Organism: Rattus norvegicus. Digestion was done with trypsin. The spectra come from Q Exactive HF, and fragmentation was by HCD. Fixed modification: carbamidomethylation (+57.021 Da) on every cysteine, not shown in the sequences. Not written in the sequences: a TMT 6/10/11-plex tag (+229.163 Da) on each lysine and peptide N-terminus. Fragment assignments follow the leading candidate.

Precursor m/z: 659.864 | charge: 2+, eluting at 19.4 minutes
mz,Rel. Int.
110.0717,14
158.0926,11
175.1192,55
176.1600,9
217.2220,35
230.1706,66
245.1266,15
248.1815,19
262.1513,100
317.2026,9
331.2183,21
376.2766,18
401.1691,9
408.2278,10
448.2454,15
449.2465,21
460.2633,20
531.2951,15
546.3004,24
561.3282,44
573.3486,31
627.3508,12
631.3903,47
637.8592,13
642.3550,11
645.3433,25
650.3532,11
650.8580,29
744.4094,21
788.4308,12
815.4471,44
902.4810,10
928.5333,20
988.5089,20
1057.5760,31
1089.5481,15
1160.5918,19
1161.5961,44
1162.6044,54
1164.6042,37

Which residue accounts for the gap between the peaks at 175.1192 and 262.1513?
gap=87.0321; residue=serine (S); residue mass=87.0320

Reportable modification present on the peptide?
Nope.

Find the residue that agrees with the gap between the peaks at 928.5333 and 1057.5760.
The match is glutamate (E): gap 129.0427, residue mass 129.0426.

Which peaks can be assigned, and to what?
m/z 158.0926: y(1)-NH3
m/z 175.1192: y(1)
m/z 230.1706: intact tag
m/z 245.1266: y(2)-NH3
m/z 262.1513: y(2)
m/z 331.2183: b(1)
m/z 531.2951: b(3)
m/z 645.3433: b(4)
m/z 650.8580: precursor-H2O²⁺
m/z 744.4094: b(5)
m/z 788.4308: y(7)
m/z 815.4471: b(6)
m/z 928.5333: b(7)
m/z 988.5089: y(9)
m/z 1057.5760: b(8)

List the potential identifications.
TAENVAIESR
Certainty: 0.99

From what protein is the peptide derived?
SH3 and multiple ankyrin repeat domains protein 2 (Shank2, Q9QX74), residues 410 to 419.